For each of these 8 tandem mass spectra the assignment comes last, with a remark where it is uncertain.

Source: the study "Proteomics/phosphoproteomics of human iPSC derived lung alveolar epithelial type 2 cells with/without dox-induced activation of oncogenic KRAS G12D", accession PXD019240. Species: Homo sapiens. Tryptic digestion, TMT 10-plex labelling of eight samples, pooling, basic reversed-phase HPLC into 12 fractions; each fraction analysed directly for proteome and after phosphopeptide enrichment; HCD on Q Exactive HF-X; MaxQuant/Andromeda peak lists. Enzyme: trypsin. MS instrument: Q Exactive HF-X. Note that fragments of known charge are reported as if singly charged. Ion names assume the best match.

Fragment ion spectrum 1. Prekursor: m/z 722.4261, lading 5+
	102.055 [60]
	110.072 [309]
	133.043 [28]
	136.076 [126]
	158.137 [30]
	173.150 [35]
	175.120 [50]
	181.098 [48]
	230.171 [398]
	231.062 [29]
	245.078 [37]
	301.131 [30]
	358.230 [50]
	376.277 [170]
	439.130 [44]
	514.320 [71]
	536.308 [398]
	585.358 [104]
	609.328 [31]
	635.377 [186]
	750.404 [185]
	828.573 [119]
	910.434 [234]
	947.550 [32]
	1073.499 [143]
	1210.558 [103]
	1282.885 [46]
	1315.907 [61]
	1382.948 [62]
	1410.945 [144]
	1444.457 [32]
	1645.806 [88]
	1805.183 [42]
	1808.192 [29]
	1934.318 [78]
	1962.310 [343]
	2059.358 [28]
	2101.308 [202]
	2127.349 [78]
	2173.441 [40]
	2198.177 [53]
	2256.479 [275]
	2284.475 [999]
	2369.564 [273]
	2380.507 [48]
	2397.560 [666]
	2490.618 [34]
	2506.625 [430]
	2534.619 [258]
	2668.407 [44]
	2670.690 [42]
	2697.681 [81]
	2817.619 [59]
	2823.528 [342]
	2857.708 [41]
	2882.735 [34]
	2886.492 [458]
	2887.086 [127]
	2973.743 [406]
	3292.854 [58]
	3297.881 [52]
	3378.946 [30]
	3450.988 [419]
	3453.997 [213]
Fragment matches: {"H immonium": 110.07, "C(cam) immonium": 133.04, "Y immonium": 136.08, "cleaved tag": 230.17, "internal-HY": 301.13, "b1+": 358.23, "y1+": 376.28, "internal-YC[Carbamidomethyl]D": 439.13, "y2+": 536.31, "y3+": 635.38, "y4+": 750.40, "b3+": 828.57, "y5+": 910.43, "y6+": 1073.50, "y7+": 1210.56, "b5+": 1282.89, "a6+": 1382.95, "b6+": 1410.95, "y11+": 1645.81, "a9+": 1934.32, "b9+": 1962.31, "b10+": 2059.36, "a12+": 2256.48, "b12+": 2284.48, "a13+": 2369.56, "b13+": 2397.56, "a14+": 2506.63, "b14+": 2534.62, "b15+": 2697.68, "b16+": 2857.71}
Top hit: [TMT6plex]-QLK[TMT6plex]PK[TMT6plex]QPPK[TMT6plex]PPQIHYC[Carbamidomethyl]DVC[Carbamidomethyl]K[TMT6plex] at M+1 (prob. 99%)
Elemental formula: C150[13C]20H277N36[15N]5O39S2
Species: Homo sapiens

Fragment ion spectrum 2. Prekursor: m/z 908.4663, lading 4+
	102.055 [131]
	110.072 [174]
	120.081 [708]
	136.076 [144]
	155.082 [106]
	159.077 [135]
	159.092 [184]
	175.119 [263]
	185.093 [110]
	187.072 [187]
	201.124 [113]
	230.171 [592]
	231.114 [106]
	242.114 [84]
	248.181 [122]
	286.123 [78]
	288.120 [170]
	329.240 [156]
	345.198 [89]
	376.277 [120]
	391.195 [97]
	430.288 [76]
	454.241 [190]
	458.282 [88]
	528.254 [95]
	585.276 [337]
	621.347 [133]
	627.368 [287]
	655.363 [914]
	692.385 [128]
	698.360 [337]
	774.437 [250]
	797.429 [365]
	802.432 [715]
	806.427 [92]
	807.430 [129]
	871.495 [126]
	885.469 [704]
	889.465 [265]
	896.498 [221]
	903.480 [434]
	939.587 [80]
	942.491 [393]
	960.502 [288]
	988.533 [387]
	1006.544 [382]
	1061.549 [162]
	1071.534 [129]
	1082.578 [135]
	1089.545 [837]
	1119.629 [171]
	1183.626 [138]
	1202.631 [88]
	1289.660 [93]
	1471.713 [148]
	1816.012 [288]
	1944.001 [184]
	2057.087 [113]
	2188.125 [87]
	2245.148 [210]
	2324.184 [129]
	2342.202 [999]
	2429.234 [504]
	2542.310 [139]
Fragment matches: {"E immonium": 102.06, "H immonium": 110.07, "F immonium": 120.08, "internal-PG": 155.08, "internal-TG": 159.08, "W immonium": 159.09, "y1+": 175.12, "internal-SP": 185.09, "internal-GE": 187.07, "internal-IS": 201.12, "cleaved tag": 230.17, "internal-SPG": 242.11, "internal-PGM": 286.12, "internal-TGE": 288.12, "b1+": 329.24, "y3+": 391.20, "b2+": 430.29, "y4+": 528.25, "y5+": 585.28, "a5+": 627.37, "b5+": 655.36, "y6+": 698.36, "a6+": 774.44, "y7+": 797.43, "b6+": 802.43, "internal-PGMIK[TMT6plex]D": 871.50, "b7-H2O+": 885.47, "y8+": 896.50, "b7+": 903.48, "b8-H2O+": 942.49, "b8+": 960.50, "a9+": 1061.55, "b9-H2O+": 1071.53, "y9+": 1082.58, "b9+": 1089.55, "y10+": 1183.63, "b10+": 1202.63, "b11+": 1289.66, "y13+": 1471.71, "y15+": 1944.00, "y16+": 2057.09, "y17+": 2188.13, "y18+": 2245.15, "y19-H2O+": 2324.18, "y19+": 2342.20, "y20+": 2429.23, "y21+": 2542.31}
Top hit: [TMT6plex]-VTN[Ammonia-loss]GAFTGEISPGMIK[TMT6plex]DC[Carbamidomethyl]GATWVVLGHSER (prob. 70%); alternatively another sequence or form (prob. 30%)

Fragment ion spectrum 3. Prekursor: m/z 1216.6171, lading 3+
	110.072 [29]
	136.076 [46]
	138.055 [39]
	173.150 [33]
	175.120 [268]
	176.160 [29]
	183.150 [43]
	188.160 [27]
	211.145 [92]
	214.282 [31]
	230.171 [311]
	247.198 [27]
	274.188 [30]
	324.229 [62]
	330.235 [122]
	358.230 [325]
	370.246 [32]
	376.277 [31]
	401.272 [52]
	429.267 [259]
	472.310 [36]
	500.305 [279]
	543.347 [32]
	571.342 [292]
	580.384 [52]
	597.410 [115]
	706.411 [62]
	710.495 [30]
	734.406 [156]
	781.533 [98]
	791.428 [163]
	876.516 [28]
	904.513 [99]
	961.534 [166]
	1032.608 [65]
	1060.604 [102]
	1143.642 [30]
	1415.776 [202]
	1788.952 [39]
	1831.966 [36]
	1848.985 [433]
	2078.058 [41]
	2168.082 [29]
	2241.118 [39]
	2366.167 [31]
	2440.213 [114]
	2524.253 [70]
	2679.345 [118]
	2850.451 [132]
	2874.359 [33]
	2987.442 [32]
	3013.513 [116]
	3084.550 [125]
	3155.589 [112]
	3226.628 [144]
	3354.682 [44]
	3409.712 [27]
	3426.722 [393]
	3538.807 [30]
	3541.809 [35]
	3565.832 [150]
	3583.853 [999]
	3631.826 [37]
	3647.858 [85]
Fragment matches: {"Y immonium": 136.08, "y1+": 175.12, "internal-LP-CO": 183.15, "internal-LP": 211.15, "cleaved tag": 230.17, "y2+": 274.19, "internal-LPL": 324.23, "a1+": 330.24, "b1+": 358.23, "y3-NH3+": 370.25, "a2+": 401.27, "b2+": 429.27, "a3+": 472.31, "b3+": 500.31, "a4+": 543.35, "b4+": 571.34, "y5-NH3+": 580.38, "y5+": 597.41, "a5+": 706.41, "y6+": 710.50, "b5+": 734.41, "y7+": 781.53, "b6+": 791.43, "a7+": 876.52, "b7+": 904.51, "b8+": 961.53, "a9+": 1032.61, "b9+": 1060.60, "b10-CH4SO+": 1143.64, "y12+": 1415.78, "y15-NH3+": 1831.97, "y15+": 1848.99, "y18+": 2078.06, "b19-CH4SO+": 2168.08, "y19+": 2241.12, "y21+": 2440.21, "y24-CH4SO+": 2679.35}
Top hit: [TMT6plex]-QAAAYGLGVM[Oxidation]AQYGGDNYRPFC[Carbamidomethyl]TEALPLLVR at M+1 (prob. 99%)
Elemental formula: C160[13C]4H253N42[15N]O47S2
Species: Homo sapiens

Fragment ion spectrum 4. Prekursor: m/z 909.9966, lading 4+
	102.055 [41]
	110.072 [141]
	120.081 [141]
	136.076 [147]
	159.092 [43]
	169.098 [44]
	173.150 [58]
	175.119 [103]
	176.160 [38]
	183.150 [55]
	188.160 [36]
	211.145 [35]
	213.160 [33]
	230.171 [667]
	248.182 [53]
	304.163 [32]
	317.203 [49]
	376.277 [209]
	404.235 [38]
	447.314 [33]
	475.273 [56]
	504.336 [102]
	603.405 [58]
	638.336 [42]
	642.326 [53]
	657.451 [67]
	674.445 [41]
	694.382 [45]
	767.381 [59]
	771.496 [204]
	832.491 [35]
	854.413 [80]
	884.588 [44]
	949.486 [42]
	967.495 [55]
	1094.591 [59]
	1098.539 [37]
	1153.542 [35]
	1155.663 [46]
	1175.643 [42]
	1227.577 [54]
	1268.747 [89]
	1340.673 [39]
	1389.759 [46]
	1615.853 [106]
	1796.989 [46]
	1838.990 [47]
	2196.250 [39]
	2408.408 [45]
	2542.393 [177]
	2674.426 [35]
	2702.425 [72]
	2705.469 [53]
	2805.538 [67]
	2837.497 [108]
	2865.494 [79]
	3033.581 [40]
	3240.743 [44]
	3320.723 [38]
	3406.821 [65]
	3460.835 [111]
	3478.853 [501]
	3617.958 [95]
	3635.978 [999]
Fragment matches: {"E immonium": 102.06, "Y immonium": 136.08, "cleaved tag": 230.17, "b1+": 317.20, "y1+": 376.28, "b2+": 404.24, "b3+": 475.27, "y2+": 504.34, "y3+": 603.41, "b4+": 638.34, "y4+": 674.45, "b5+": 767.38, "y5+": 771.50, "b6+": 854.41, "b7-H2O+": 949.49, "b7+": 967.50, "y7+": 1094.59, "b8+": 1098.54, "b9+": 1227.58, "b10+": 1340.67, "b12+": 1796.99, "y12+": 1838.99, "y13+": 2196.25, "y15+": 2408.41}
Top hit: [TMT6plex]-SSAYESLMEIVK[TMT6plex]NSAK[TMT6plex]DC[Carbamidomethyl]YPAVQK[TMT6plex] at M+2 (prob. 99%)
Elemental formula: C149[13C]16H268N34[15N]4O48S2
Species: Homo sapiens

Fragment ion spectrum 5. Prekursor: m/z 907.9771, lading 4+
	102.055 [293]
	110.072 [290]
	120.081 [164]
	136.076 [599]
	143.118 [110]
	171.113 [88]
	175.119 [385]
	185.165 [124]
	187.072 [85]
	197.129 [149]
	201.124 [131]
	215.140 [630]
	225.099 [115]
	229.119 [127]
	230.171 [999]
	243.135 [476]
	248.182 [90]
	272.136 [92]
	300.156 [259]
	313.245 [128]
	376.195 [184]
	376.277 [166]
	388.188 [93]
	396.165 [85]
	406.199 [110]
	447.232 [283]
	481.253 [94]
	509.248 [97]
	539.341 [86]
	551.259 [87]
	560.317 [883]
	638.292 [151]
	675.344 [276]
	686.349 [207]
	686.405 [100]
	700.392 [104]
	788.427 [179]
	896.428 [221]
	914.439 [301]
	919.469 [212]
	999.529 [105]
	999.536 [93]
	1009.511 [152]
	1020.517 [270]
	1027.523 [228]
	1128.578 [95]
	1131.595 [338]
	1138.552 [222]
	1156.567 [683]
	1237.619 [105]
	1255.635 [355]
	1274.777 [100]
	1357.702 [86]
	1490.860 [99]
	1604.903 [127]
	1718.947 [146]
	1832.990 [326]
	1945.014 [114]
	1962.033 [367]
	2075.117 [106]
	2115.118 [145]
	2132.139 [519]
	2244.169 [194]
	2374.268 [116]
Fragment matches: {"a1+": 102.06, "H immonium": 110.07, "Y immonium": 136.08, "internal-GI-CO": 143.12, "internal-GI": 171.11, "y1+": 175.12, "internal-EG": 187.07, "internal-LS": 201.12, "a2+": 215.14, "internal-SH": 225.10, "internal-EV": 229.12, "cleaved tag": 230.17, "b2+": 243.14, "y2-NH3+": 272.14, "internal-GIE": 300.16, "y3+": 376.20, "b3-H2O+": 388.19, "internal-SHNG": 396.17, "b3+": 406.20, "y4+": 447.23, "y5+": 560.32, "y6+": 675.34, "internal-NNNK[TMT6plex]": 700.39, "y7+": 788.43, "b8-H2O+": 896.43, "b8+": 914.44, "y8+": 919.47, "a9+": 999.53, "b9-H2O+": 1009.51, "y9+": 1020.52, "b9+": 1027.52, "a10+": 1128.58, "b10-H2O+": 1138.55, "b10+": 1156.57, "b11-H2O+": 1237.62, "b11+": 1255.64, "y11+": 1490.86, "y12+": 1604.90, "y13+": 1718.95, "y14+": 1832.99, "y15-NH3+": 1945.01, "y15+": 1962.03, "y16+": 2075.12, "y17-NH3+": 2115.12, "y17+": 2132.14, "y18-NH3+": 2244.17, "y19+": 2374.27}
Top hit: ELYLSHNGIEVIEGLENNNK[TMT6plex]LTMLDIASNR (prob. 99%)
Elemental formula: C154[13C]4H259N42[15N]O52S
Species: Homo sapiens

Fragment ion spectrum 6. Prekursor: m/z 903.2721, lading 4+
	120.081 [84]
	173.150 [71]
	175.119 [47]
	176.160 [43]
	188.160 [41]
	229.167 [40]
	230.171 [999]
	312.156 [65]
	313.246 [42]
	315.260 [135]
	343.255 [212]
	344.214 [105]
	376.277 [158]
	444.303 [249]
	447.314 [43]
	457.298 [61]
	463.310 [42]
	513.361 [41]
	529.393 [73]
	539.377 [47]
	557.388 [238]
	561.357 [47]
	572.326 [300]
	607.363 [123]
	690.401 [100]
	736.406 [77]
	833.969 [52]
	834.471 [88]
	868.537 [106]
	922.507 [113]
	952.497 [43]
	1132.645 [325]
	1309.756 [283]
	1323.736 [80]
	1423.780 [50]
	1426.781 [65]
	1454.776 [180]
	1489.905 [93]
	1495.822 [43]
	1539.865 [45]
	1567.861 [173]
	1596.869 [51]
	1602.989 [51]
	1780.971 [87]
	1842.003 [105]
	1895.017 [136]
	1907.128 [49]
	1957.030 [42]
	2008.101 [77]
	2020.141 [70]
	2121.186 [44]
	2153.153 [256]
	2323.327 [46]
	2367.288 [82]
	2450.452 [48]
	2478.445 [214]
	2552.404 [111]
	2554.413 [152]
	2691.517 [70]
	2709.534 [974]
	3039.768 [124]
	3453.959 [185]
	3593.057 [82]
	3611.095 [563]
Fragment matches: {"cleaved tag": 230.17, "b1+": 344.21, "y1+": 376.28, "b2+": 457.30, "y2+": 463.31, "b3+": 572.33, "y4+": 607.36, "y5+": 736.41, "b11++": 833.97, "b11++ isotope": 834.47, "y7+": 922.51, "y9+": 1132.65, "b8+": 1323.74, "a9+": 1426.78, "b9+": 1454.78, "y10+": 1489.91, "a10+": 1539.87, "b10+": 1567.86, "y11+": 1602.99, "b12+": 1780.97, "b13+": 1895.02, "b14+": 2008.10, "b15+": 2121.19, "a16+": 2450.45, "b16+": 2478.45}
Top hit: [TMT6plex]-NLN[Deamidated]GK[TMT6plex]SYSMIVNNLLK[TMT6plex]PISVEGSSK[TMT6plex] (prob. 98%)
Elemental formula: C149[13C]16H277N35[15N]4O47S
Species: Homo sapiens

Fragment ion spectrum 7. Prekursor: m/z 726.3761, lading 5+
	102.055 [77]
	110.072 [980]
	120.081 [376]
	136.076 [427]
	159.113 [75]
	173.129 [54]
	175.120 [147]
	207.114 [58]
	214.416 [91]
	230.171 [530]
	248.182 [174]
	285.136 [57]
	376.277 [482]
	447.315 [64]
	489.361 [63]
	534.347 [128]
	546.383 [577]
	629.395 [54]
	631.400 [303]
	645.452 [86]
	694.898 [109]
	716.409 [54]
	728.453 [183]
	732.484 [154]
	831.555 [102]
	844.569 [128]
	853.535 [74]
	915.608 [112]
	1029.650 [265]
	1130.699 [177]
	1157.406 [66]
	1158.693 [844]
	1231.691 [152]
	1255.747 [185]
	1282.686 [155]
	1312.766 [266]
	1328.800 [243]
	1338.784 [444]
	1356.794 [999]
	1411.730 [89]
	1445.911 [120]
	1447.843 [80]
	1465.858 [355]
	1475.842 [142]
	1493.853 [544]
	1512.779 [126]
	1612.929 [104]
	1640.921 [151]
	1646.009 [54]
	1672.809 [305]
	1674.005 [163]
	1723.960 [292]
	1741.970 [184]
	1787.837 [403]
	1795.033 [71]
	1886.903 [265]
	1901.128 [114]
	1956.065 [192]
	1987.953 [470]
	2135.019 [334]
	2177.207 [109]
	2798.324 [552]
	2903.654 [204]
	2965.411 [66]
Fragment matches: {"E immonium": 102.06, "H immonium": 110.07, "F immonium": 120.08, "cleaved tag": 230.17, "internal-HF": 285.14, "y1+": 376.28, "y2+": 489.36, "y3+": 546.38, "y4+": 645.45, "y5+": 732.48, "y6+": 831.56, "b4+": 844.57, "b5+": 915.61, "b6+": 1029.65, "a7+": 1130.70, "b7+": 1158.69, "b8+": 1255.75, "y11+": 1282.69, "a9+": 1328.80, "b9-H2O+": 1338.78, "b9+": 1356.79, "y12+": 1411.73, "a10+": 1465.86, "b10-H2O+": 1475.84, "b10+": 1493.85, "y13+": 1512.78, "a11+": 1612.93, "b11+": 1640.92, "y14+": 1672.81, "b12-H2O+": 1723.96, "b12+": 1741.97, "y15+": 1787.84, "y16+": 1886.90, "b14+": 1956.07, "y17+": 1987.95, "y18+": 2135.02, "b24-H2O+": 2965.41}
Top hit: [TMT6plex]-SGLK[TMT6plex]ANEPTHFTVDC[Carbamidomethyl]TEAGEGDVSVGIK[TMT6plex] plus a sodium ion in place of a proton (+21.982 Da), site not determined (prob. 90%)
Species: Homo sapiens

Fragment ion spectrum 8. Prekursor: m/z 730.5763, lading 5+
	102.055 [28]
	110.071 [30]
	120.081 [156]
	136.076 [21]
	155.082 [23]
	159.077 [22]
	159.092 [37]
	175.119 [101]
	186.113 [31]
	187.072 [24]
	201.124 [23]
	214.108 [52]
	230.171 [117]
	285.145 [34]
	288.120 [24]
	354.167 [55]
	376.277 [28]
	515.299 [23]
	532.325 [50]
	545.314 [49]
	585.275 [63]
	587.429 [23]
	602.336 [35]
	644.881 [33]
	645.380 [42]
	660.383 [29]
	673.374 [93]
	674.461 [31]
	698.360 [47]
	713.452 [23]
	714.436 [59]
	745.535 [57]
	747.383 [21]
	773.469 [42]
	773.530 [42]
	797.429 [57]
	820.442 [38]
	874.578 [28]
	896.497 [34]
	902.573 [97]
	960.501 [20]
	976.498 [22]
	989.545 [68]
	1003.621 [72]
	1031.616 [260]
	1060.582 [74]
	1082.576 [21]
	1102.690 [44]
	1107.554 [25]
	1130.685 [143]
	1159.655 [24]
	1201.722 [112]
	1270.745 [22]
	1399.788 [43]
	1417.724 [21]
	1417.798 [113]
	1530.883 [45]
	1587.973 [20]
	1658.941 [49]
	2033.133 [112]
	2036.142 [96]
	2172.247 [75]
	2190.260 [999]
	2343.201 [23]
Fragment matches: {"E immonium": 102.06, "H immonium": 110.07, "F immonium": 120.08, "W immonium": 159.09, "y1+": 175.12, "cleaved tag": 230.17, "b3+": 545.31, "y5+": 585.28, "b4+": 602.34, "a5+": 645.38, "b5+": 673.37, "y6+": 698.36, "y7+": 797.43, "b6+": 820.44, "y8+": 896.50, "b8-H2O+": 960.50, "y9+": 1082.58, "b9+": 1107.55, "b23-H2O++": 1417.72}
Top hit: [TMT6plex]-VTN[Deamidated]GAFTGEISPGMIK[TMT6plex]DC[Carbamidomethyl]GATWVVLGHSER (prob. 85%); alternatively another sequence or form (prob. 15%)
Elemental formula: C154[13C]8H256N40[15N]2O49S2
Species: Homo sapiens